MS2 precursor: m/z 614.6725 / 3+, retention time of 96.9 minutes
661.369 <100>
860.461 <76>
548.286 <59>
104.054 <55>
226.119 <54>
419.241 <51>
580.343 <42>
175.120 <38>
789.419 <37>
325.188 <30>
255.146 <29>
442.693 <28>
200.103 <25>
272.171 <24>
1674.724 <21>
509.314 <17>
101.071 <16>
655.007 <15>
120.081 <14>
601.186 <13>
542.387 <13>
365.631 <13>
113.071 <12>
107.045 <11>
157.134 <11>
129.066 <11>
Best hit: GTPQVLAAMLAQIEFPR
Confidence: high
Alternative assignments: -
PTMs: none; Precursor mass error: +4.7 ppm; Backbone bonds with an ion: 7 of 16; Observed mass: 1840.996 Da; Order not shown by the fragments: G1-L10
Fragment assignments: immonium Q = 101.071; immonium M = 104.054; immonium F = 120.081; y1 = 175.120; internal AQ = 200.103; internal PQ = 226.119; y2-NH3 = 255.146; y2 = 272.171; internal PQV = 325.188; y3 = 419.241; y4 = 548.286; internal PQVLAA = 580.343; y5 = 661.369; y6 = 789.419; y7 = 860.461

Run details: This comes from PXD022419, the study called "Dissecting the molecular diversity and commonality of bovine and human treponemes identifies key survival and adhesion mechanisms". Sample conditions: organism: Treponema sp. T19; material: cell pellet. The proteins had been digested by trypsin. Tandem mass spectra were obtained on Q Exactive.